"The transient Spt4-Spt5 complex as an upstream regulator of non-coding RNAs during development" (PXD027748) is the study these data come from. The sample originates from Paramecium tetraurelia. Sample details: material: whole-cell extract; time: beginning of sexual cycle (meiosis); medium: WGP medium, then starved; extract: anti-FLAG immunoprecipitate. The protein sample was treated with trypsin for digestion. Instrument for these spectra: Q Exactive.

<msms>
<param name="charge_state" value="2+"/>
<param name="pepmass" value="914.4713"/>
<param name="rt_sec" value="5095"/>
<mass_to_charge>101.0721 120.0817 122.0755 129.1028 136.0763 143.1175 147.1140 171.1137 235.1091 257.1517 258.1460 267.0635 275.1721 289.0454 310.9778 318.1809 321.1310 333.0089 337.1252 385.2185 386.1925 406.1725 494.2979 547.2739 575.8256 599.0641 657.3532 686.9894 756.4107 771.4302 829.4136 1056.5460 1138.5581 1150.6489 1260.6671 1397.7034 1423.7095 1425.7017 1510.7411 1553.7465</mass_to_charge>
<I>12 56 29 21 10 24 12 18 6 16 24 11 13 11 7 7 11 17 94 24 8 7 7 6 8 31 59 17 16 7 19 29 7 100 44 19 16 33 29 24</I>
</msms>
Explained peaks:
* 147.1140 = y1 +K
* 275.1721 = y2 +Q
* 771.4302 = y7
* 1260.6671 = y11
* 1423.7095 = y12 +Y
* 1510.7411 = y13 +S
* 829.4136 = y14^2+ +F
* 171.1137 = b2 +GI
* 318.1809 = b3 +F
* 1425.7017 = b13
* 1553.7465 = b14 +Q
* 129.1028 = y1-H2O
* 258.1460 = y2-NH3
* 385.2185 = y3-H2O
* 657.3532 = y6-NH3
* 143.1175 = a2
* 1397.7034 = a13
* 120.0817 = F immonium
* 136.0763 = Y immonium
Ranked matches:
1. GIFSYGFERPSAIQQK: very strong
Chemical formula: C84H126N22O24 | Theoretical neutral mass: 1826.9315 Da | Share of listed intensity explained: 50% | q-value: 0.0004 | Neutral mass: 1826.928 Da